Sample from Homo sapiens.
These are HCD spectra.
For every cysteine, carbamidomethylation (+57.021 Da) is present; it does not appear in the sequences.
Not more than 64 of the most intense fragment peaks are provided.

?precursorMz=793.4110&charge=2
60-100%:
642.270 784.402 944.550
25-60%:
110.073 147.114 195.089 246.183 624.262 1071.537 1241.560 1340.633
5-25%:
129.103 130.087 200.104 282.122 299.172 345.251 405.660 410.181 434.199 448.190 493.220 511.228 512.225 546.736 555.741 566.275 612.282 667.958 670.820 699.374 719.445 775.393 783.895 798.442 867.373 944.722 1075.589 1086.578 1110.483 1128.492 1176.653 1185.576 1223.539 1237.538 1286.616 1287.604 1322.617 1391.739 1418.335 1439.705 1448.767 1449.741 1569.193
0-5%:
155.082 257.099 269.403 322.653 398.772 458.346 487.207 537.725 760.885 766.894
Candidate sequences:
1. HGSQTMPGASSSLVVK, 0.99
Modified residues: none
Molecular formula: C66H112N20O23S
Theoretical neutral mass: 1584.7930 Da
Precursor error: +9.1 ppm
Explained intensity: 76%
Order taken from the database: P7-A9
Annotation:
944.550 y10
642.270 b6
784.402 precursor-H2O^2
195.089 b2
246.183 y2
1340.633 b14
624.262 b6-H2O
147.114 y1
110.073 imm H
1241.560 b13
1075.589 y11
612.282 b13-H2O^2
1391.739 y14
555.741 b12-H2O^2
129.103 y1-H2O
1110.483 b12-H2O
410.181 b4
867.373 b9
1176.653 y12
493.220 b5-H2O
511.228 b5
345.251 y3
512.225 b11-H2O^2
1448.767 y15
1128.492 b12
1223.539 b13-H2O
434.199 b9^2
130.087 y1-NH3
1439.705 b15
282.122 b3
448.190 int SQTM
1322.617 b14-H2O
719.445 y7
670.820 b14^2
155.082 int PG